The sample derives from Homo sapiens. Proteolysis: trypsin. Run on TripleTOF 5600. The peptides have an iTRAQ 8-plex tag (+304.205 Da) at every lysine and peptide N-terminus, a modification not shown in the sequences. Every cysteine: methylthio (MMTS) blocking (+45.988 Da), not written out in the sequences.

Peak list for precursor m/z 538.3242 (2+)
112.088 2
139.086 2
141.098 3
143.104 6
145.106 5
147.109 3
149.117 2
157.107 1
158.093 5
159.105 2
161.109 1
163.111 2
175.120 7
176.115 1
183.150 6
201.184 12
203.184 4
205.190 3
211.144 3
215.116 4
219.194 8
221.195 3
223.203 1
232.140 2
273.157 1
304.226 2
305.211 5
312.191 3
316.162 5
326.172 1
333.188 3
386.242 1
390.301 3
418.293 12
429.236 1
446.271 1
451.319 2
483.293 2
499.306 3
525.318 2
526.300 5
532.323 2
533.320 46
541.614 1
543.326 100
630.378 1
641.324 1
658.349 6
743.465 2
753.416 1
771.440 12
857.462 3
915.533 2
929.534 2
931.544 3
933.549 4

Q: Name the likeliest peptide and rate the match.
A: LDPITGR
Conf.: high
Runners-up: -

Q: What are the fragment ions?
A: 112.09 immonium R-NH3; 157.11 y1-H2O; 158.09 y1-NH3; 175.12 y1; 183.15 PI-CO internal; 211.14 PI internal; 215.12 y2-NH3; 232.14 y2; 305.21 intact tag; 312.19 PIT internal; 316.16 y3-NH3; 326.17 DPI internal; 333.19 y3; 390.30 a1; 418.29 b1; 446.27 y4; 525.32 y5-H2O; 526.30 y5-NH3; 533.32 b2; 543.33 y5; 630.38 b3; 641.32 y6-NH3; 658.35 y6; 743.47 b4

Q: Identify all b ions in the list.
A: b1, b2, b3 and b4.

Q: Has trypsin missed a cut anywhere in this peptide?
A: No.

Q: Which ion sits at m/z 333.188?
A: The signal at m/z 333.188 corresponds to y3, namely the last 3 residues (TGR), charge 1+.